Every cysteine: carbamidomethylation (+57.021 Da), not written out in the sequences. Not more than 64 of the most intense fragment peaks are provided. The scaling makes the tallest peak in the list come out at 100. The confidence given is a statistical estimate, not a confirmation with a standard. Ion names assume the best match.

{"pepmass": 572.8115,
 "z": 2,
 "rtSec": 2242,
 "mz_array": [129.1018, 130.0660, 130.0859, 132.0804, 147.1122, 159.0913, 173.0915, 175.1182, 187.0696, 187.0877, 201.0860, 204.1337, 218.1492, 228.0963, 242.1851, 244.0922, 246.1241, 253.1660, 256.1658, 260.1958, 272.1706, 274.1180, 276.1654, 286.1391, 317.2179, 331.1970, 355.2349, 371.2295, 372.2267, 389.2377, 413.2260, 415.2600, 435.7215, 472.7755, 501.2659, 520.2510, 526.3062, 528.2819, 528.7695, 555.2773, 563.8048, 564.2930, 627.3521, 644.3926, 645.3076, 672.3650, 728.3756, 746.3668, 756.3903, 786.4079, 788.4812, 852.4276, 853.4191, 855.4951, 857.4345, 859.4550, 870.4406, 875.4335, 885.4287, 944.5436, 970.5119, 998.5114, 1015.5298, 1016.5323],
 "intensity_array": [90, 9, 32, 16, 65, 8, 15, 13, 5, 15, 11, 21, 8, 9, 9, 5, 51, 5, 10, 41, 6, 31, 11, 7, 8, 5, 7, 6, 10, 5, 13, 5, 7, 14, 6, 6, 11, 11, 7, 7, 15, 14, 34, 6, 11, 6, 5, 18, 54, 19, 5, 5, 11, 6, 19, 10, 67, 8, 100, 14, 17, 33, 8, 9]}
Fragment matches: 129.1018: y1-18, 130.0859: y1-17, 147.1122: y1, 242.1851: y2-18, 253.1660: b2-17, 260.1958: y2, 371.2295: y3-18, 389.2377: y3, 563.8048: parent-18^2, 728.3756: y6-18, 756.3903: b6, 857.4345: a7, 875.4335: y7, 885.4287: b7, 970.5119: a8, 998.5114: b8
Top hit: LREEVEELK [99%]
Cleavages seen: 4 of 8
Precursor neutral mass: 1143.608 Da
Probably mixed in: SWNETLHTR (2+, m/z 572.28): 175.1182: y1, 274.1180: b2, 276.1654: y2, 413.2260: y3, 526.3062: y4, 627.3521: y5, 870.4406: y7

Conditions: The sample under study is from Cricetulus griseus. Sample details: strain: CHO-K1 (monoclonal antibody producing); material: cells; medium: SFM-II; treatment: temperature shift to 31 °C. enzyme=trypsin. Acquisition details: instrument Orbitrap Eclipse, fragmentation HCD.